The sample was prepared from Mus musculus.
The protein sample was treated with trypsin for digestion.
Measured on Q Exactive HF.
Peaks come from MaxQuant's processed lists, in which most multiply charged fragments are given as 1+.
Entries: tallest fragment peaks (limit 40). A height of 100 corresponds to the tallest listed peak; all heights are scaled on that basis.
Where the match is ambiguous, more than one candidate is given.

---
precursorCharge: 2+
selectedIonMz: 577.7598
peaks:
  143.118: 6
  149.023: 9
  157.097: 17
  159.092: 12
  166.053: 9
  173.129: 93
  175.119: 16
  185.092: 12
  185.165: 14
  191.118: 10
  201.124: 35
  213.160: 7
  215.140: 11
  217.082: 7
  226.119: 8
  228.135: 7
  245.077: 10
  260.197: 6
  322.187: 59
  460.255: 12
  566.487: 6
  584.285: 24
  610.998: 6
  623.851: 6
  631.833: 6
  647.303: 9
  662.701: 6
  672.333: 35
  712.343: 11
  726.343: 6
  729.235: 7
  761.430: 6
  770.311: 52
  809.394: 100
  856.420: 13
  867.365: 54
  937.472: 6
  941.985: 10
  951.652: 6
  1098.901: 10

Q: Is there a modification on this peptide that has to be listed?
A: The answer is no.

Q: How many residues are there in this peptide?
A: Peptide length = 9 residues.

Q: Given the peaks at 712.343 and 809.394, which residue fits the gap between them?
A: Observed 97.051, residue mass 97.053, matched to proline (P).

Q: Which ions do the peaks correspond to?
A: 175.119 y1 +R, 322.187 y2 +F, 584.285 y4 +FD, 712.343 y5 +Q, 809.394 y6 +P, 245.077 b2 +ED, 217.082 a2

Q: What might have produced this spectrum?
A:
#1 EDTPQFDFR (prob. 0.99)

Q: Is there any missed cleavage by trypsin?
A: Zero.

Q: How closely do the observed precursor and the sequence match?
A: Referenced to the computed m/z of 577.7593, the error is +0.9 ppm.